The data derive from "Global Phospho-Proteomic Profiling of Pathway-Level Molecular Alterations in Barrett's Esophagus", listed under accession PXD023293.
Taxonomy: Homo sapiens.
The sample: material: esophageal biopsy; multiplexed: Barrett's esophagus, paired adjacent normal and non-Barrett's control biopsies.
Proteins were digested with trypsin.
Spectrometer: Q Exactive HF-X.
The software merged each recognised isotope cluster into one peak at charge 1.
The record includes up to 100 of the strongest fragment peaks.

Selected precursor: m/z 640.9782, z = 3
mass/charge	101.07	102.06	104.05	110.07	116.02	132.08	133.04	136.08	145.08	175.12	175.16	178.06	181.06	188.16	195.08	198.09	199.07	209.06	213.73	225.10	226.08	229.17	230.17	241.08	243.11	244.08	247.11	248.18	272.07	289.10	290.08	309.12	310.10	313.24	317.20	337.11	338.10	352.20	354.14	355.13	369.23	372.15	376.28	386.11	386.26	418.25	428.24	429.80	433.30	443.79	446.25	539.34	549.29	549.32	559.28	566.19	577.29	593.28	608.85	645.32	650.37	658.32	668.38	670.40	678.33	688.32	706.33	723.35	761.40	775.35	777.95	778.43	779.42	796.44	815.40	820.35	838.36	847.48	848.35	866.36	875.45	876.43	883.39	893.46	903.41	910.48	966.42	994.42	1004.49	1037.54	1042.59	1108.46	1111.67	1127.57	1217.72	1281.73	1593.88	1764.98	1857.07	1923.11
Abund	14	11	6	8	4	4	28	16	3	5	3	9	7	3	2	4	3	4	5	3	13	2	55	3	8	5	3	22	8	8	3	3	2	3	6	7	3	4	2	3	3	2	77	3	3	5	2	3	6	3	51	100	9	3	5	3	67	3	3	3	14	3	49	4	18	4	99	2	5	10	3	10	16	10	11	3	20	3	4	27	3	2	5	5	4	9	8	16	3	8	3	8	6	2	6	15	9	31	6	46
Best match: (tmt)-TQSC(cam)C(cam)YLWC(cam)GK(tmt)
P(correct): 0.90
PTMs: a TMT 6/10/11-plex tag on the N-terminus, carbamidomethylation on C4, carbamidomethylation on C5, carbamidomethylation on C9 and a TMT 6/10/11-plex tag on K11; Calculated monoisotopic mass: 1919.9098 Da; Precursor mass error: +1.5 ppm; Explained intensity: 30%; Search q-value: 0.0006; Residues the ladder does not order: T1-S3, Y6-L7, W8-C9
Assignments: 101.07 is immonium Q, 133.04 is immonium C(cam), 136.08 is immonium Y, 230.17 is whole tag, 376.28 is y1, 433.30 is y2, 688.32 is y8++, 706.33 is b4, 779.42 is y4, 848.35 is b5-H2O, 866.36 is b5, 875.45 is y5-NH3